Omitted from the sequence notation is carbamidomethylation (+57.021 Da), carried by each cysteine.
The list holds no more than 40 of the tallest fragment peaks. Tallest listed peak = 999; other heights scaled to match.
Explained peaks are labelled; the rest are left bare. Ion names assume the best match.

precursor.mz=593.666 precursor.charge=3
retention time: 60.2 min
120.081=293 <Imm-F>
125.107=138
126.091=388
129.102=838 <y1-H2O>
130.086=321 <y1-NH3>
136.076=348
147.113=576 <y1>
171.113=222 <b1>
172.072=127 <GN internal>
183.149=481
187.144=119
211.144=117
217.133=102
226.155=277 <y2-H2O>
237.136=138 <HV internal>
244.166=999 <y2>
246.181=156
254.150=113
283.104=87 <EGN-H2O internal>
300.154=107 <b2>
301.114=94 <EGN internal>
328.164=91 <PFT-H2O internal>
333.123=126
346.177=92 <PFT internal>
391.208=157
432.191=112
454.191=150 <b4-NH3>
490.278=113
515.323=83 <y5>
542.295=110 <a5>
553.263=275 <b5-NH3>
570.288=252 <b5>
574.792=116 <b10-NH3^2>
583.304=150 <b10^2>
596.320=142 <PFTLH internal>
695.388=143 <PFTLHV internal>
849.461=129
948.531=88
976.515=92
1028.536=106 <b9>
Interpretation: (+42.01)-KEGNVPFTLHVATVPK
Match probability: 0.90
PTMs: acetylation on the N-terminus; Theoretical neutral mass: 1777.9727 Da; Matched intensity: 68%; Measured neutral mass: 1777.976 Da

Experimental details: Proteolysis: trypsin. Instrument for these spectra: Q Exactive.